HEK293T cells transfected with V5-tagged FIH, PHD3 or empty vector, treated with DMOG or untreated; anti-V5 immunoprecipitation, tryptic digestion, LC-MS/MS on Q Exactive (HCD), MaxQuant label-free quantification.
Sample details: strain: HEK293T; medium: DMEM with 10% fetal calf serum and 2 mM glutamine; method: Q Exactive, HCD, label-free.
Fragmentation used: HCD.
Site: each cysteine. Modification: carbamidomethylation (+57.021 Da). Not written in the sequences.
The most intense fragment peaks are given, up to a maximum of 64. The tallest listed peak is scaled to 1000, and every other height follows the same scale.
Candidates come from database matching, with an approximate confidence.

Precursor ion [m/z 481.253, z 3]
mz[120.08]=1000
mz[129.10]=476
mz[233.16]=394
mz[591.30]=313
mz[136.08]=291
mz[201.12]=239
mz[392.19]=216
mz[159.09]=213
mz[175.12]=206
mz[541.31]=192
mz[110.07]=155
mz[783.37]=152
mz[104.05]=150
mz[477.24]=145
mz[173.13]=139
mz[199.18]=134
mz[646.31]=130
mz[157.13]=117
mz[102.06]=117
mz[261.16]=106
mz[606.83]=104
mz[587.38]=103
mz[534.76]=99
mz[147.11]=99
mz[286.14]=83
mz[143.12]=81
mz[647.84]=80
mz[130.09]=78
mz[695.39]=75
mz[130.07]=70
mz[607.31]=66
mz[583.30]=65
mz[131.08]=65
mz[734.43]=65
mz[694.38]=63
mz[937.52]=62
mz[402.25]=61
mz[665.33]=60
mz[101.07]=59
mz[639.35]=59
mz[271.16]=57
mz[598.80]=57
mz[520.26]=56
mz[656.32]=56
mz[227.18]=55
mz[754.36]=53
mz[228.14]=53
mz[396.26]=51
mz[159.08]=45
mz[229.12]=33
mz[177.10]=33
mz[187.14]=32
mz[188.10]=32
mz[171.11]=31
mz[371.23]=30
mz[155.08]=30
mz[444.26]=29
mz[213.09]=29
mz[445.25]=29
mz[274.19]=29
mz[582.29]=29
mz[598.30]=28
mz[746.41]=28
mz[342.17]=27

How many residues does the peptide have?
Its length is 12 residues.

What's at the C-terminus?
R (arginine).

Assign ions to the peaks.
imm E (102.06) | imm H (110.07) | imm F (120.08) | int GL-CO (143.12) | int GL (171.11) | y1 (175.12) | int LL-CO (199.18) | int LD-CO (201.12) | int LL (227.18) | int LN (228.14) | int LD (229.12) | a2 (233.16) | b2 (261.16) | int LDG (286.14) | y6 2+ (392.19) | y3 (402.25) | y8 2+ (477.24) | y9 2+ (534.76) | y10-H2O 2+ (582.29) | y10 2+ (591.30) | y5 (646.31) | y11 2+ (647.84) | y6 (783.37)

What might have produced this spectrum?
{"FLLDGLHEDLNR": "high"}